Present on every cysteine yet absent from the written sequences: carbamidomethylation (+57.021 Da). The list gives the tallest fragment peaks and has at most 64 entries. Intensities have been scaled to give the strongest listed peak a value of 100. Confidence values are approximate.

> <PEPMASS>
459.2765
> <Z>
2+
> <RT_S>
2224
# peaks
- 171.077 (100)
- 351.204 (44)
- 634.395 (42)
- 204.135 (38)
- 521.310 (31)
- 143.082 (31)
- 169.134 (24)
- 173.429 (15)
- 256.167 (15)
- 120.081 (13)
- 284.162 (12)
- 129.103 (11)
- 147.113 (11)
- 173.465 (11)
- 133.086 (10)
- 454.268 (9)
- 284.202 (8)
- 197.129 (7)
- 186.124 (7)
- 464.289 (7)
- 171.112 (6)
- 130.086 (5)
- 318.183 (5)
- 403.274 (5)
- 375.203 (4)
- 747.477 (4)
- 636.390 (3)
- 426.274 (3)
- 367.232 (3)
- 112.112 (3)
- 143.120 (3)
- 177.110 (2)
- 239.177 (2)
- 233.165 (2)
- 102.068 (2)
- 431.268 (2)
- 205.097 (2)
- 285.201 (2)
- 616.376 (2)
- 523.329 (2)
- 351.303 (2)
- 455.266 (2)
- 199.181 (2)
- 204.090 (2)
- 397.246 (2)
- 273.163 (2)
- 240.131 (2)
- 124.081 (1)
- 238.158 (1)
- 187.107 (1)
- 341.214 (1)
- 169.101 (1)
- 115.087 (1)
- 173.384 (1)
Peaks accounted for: 147.113 [y1] | 204.135 [y2] | 351.204 [y3] | 464.289 [y4] | 521.310 [y5] | 634.395 [y6] | 747.477 [y7] | 171.077 [b2] | 284.162 [b3] | 397.246 [b4] | 454.268 [b5] | 129.103 [y1-H2O] | 130.086 [y1-NH3] | 186.124 [y2-H2O] | 187.107 [y2-NH3] | 143.082 [a2] | 256.167 [a3] | 426.274 [a5] | 143.120 [internal GI-CO] | 171.112 [internal GI] | 205.097 [internal FG] | 318.183 [internal GLF] | 375.203 [internal GLFG] | 431.268 [internal LGLF] | 120.081 [immonium F]
Candidate: [Delta:H(2)C(2)]-SGILGLFGK
Reliability: good, 85%
Modified residues: an acetaldehyde adduct on the N-terminus; Precursor mass error: +0.3 ppm; Protein: Acetate kinase (ackA, Q8RED7); Measured neutral mass: 916.538 Da

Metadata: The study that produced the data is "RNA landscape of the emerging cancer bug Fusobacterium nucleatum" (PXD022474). Origin (species): Fusobacterium nucleatum subsp. nucleatum ATCC 23726. Proteins alkylated, acetone precipitated and trypsin digested; peptides desalted and analysed by nano LC-MS/MS on an Orbitrap Fusion with PicoView ion source. Sample conditions: strain: ATCC 23726. For digestion, trypsin was used. Mass spectrometer: Orbitrap Fusion. Fragmentation method: HCD.